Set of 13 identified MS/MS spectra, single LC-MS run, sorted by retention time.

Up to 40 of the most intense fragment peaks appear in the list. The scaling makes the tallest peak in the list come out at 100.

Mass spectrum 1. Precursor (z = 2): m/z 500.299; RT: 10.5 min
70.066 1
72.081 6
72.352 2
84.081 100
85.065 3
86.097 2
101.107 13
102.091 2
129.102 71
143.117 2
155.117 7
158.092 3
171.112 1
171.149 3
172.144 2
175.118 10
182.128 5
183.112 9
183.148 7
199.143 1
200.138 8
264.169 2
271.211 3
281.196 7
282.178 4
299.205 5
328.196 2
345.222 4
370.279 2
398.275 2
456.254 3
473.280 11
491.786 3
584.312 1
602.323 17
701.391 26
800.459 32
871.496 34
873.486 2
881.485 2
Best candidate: KAVVEQGLR
Probability: 99%
Marked peaks:
84.081: K-NH3 immonium
871.496: y8
800.459: y7
701.391: y6
602.323: y5
101.107: a1
473.280: y4
175.118: y1
183.112: b2-NH3
200.138: b2
281.196: b3-H2O
72.081: V immonium
299.205: b3
182.128: b2-H2O
282.178: b3-NH3
345.222: y3
491.786: p-NH3 2+
171.149: internal-VV-CO
456.254: y4-NH3
158.092: y1-NH3
271.211: a3
398.275: b4
86.097: L/I immonium
143.117: internal-AV-CO
370.279: a4
172.144: a2
171.112: internal-AV
584.312: y5-H2O
199.143: internal-VV

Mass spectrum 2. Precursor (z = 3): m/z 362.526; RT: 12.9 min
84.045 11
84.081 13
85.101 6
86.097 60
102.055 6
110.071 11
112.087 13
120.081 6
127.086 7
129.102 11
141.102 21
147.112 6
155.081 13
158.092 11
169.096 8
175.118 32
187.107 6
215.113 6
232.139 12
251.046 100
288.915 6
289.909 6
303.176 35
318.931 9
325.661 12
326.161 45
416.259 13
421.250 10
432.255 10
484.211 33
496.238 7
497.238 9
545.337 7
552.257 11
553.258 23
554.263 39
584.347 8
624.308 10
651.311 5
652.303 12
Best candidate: EDTRPALAGR
Probability: 99%
Marked peaks:
86.097: L/I immonium
303.176: y3
484.211: b4-H2O
175.118: y1
112.087: R-NH3 immonium
416.259: y4
652.303: b6-H2O
232.139: y2
84.045: E-H2O immonium
158.092: y1-NH3
421.250: y8 2+
584.347: y6
102.055: a1
215.113: y2-NH3

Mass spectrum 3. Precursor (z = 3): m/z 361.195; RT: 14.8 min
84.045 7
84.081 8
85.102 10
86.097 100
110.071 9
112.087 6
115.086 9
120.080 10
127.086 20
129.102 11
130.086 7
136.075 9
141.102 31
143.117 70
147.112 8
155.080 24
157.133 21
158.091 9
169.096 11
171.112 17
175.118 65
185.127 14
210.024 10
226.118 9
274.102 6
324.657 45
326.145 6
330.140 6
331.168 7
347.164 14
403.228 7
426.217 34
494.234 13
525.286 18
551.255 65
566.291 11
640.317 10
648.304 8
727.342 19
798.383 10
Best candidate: AVIASDVGGHR
Probability: 99%
Marked peaks:
86.097: L/I immonium
143.117: a2
175.118: y1
426.217: y4
157.133: internal-IA-CO
727.342: y7
525.286: y5
171.112: b2
185.127: internal-IA
640.317: y6
798.383: y8
158.091: y1-NH3
110.071: H immonium
112.087: R-NH3 immonium
274.102: internal-ASD
Another precursor seems to contribute: APGFGDR, 2+, precursor 360.18. Ions: b2 169.096, b3 226.118, y3 347.164, y4 494.234, y5 551.255, y6 648.304

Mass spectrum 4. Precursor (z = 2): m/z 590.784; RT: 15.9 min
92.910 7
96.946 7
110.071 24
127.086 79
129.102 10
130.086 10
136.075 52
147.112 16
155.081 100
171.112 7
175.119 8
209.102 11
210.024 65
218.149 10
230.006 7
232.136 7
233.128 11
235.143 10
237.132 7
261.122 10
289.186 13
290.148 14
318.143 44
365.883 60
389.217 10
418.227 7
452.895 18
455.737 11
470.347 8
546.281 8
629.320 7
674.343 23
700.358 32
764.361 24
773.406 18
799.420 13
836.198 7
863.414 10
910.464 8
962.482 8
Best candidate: GPYVAM[+15.9949]QEAAK
Probability: 99%
Marked peaks:
155.081: b2
127.086: a2
136.075: Y immonium
318.143: b3
700.358: y7-CH4SO
764.361: y7
147.112: y1
290.148: a3
289.186: y3
233.128: internal-PY-CO
261.122: internal-PY
863.414: y8
129.102: y1-H2O
218.149: y2
130.086: y1-NH3
546.281: y5
171.112: internal-VA
629.320: y6-CH4SO
418.227: y4

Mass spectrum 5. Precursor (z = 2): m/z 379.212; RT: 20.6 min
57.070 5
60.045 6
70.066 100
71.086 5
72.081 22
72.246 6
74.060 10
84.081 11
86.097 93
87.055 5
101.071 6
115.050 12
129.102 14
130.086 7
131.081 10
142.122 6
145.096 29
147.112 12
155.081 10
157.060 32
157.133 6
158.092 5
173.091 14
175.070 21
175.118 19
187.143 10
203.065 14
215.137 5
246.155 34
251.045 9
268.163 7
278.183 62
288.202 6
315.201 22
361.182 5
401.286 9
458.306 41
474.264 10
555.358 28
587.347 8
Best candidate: SDPGLLR
Probability: 99%
Marked peaks:
70.066: P immonium
86.097: L/I immonium
278.183: y5 2+
458.306: y4
555.358: y5
175.070: a2
175.118: y1
203.065: b2
155.081: internal-PG
401.286: y3
268.163: internal-PGL
288.202: y2
60.045: a1
158.092: y1-NH3

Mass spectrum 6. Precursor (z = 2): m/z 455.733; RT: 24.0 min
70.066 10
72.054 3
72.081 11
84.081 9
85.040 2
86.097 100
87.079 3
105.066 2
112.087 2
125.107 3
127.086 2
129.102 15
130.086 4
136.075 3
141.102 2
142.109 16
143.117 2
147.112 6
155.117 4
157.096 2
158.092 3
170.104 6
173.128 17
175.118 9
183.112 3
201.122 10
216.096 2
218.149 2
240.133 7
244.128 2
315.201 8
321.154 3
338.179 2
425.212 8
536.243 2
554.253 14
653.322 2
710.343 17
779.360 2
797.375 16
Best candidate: LSGVESYR
Probability: 99%
Marked peaks:
86.097: L/I immonium
710.343: y6
173.128: a2
797.375: y7
129.102: internal-GV-CO
554.253: y4
72.081: V immonium
201.122: b2
175.118: y1
425.212: y3
240.133: b3-H2O
321.154: y2-NH3
136.075: Y immonium
158.092: y1-NH3
183.112: b2-H2O
653.322: y5
536.243: y4-H2O
338.179: y2
244.128: internal-SGV
157.096: internal-GV
779.360: y7-H2O
112.087: R-NH3 immonium

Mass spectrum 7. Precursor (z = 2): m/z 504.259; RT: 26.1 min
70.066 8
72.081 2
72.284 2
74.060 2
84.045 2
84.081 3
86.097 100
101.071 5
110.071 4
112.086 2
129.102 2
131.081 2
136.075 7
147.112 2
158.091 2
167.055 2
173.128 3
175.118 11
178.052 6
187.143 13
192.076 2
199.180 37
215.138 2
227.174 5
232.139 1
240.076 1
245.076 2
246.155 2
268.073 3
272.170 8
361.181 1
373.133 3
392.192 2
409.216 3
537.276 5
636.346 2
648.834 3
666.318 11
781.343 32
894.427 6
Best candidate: IIDEQYAR
Probability: 99%
Marked peaks:
86.097: L/I immonium
199.180: a2
781.343: y6
175.118: y1
666.318: y5
136.075: Y immonium
894.427: y7
101.071: Q immonium
537.276: y4
227.174: b2
373.133: internal-DEQ
409.216: y3
392.192: y3-NH3
245.076: internal-DE
158.091: y1-NH3
84.045: E-H2O immonium
246.155: y2
112.086: R-NH3 immonium

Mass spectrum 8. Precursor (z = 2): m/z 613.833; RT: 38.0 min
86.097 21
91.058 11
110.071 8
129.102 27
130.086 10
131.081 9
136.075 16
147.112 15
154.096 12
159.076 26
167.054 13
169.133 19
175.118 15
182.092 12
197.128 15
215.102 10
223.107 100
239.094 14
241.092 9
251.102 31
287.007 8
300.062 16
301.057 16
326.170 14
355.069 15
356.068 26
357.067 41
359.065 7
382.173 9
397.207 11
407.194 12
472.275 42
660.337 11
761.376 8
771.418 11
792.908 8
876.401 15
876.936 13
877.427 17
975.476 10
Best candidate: SATPVEAVPLDK
Probability: 90%
Marked peaks:
472.275: y4
129.102: y1-H2O
159.076: b2
86.097: L/I immonium
147.112: y1
771.418: y7
130.086: y1-NH3
131.081: a2

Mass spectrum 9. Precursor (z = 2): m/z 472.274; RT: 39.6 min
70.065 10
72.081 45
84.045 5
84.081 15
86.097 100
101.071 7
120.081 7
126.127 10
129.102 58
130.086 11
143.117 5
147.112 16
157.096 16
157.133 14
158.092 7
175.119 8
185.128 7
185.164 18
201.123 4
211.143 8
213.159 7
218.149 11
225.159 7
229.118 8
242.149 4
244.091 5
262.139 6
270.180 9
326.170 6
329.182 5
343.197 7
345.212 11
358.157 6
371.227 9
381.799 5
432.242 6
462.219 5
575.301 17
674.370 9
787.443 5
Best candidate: GVLVLDEAK
Probability: 99%
Marked peaks:
86.097: L/I immonium
129.102: a2
72.081: V immonium
185.164: internal-VL-CO
575.301: y5
147.112: y1
157.096: b2
84.081: K-NH3 immonium
218.149: y2
130.086: y1-NH3
674.370: y6
270.180: b3
229.118: internal-LD
213.159: internal-VL
358.157: internal-LDE
329.182: y3-H2O
462.219: y4
84.045: E-H2O immonium
201.123: y2-NH3

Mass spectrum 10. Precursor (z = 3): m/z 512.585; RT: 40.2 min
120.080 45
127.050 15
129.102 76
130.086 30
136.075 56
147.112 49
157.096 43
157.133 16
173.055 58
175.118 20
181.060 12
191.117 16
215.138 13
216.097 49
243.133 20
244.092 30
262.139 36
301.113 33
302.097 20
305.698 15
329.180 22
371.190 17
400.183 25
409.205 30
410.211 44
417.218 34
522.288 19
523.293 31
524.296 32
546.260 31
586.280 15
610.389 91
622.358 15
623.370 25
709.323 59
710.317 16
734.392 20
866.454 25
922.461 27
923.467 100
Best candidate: SQLEQLQYEQNR
Probability: 99%
Marked peaks:
709.323: y5
136.075: Y immonium
216.097: b2
417.218: y3
546.260: y4
329.180: b3
175.118: y1
371.190: internal-QLE
586.280: b5

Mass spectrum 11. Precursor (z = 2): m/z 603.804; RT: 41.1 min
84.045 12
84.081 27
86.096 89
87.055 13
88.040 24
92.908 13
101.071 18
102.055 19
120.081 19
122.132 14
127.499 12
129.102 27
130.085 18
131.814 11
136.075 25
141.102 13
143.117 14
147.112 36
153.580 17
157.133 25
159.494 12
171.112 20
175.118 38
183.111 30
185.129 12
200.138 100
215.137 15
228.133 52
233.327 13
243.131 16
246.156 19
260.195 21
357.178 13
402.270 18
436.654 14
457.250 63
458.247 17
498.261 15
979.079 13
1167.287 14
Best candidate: NLEMSTEAAIK
Probability: 98%
Marked peaks:
200.138: a2
86.096: L/I immonium
228.133: b2
147.112: y1
129.102: y1-H2O
84.081: K-NH3 immonium
260.195: y2
102.055: E immonium
402.270: y4
130.085: y1-NH3
87.055: a1
357.178: b3
84.045: E-H2O immonium

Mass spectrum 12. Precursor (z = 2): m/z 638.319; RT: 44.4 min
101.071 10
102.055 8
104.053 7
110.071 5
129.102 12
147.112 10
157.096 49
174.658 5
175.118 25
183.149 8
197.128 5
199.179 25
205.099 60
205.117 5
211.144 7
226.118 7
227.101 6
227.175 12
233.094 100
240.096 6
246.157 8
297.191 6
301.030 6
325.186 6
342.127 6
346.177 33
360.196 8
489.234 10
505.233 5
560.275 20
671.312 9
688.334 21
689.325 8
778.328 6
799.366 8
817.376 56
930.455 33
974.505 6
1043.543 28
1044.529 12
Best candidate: TMLIEQAENAR
Probability: 99%
Marked peaks:
233.094: b2
205.099: a2
817.376: y7
930.455: y8
346.177: b3
1043.543: y9
175.118: y1
199.179: internal-LI-CO
688.334: y6
560.275: y5
227.175: internal-LI
101.071: Q immonium
489.234: y4
671.312: y6-NH3
360.196: y3
799.366: y7-H2O
102.055: E immonium
246.157: y2
104.053: M immonium

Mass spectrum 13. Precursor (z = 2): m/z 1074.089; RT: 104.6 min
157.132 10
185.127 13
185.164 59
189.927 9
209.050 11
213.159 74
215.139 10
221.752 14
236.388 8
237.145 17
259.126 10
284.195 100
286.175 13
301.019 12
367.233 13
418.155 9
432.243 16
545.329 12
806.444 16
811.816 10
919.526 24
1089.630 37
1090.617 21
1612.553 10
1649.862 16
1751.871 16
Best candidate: VIAITGGSDMIGILNFLDVAK
Probability: 90%
Marked peaks:
284.195: b3
213.159: b2
185.164: a2
1089.630: y10
919.526: y8
432.243: y4
806.444: y7
1649.862: y16
286.175: internal-AIT
185.127: internal-IA
545.329: y5
157.132: internal-IA-CO
215.139: internal-IT

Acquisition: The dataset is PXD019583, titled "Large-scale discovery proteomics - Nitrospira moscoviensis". The biological source of the sample is Nitrospira moscoviensis. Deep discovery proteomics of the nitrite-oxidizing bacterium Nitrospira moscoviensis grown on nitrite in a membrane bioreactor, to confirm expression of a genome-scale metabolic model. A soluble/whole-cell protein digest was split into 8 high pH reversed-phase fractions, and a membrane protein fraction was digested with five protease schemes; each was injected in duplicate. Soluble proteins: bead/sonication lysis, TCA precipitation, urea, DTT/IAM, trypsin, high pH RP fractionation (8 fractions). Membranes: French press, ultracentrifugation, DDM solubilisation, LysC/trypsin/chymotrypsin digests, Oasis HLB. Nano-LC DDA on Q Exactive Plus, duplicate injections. Sample details: run type: fraction series; strain: M-1; genome: NZ_CP011801.1; material: cells; medium: NOB mineral salts medium with nitrite; setting: membrane bioreactor, steady state; extract: soluble protein fraction, high pH reversed-phase fractionated; fraction: high pH fraction 2. The protein sample was treated with trypsin for digestion.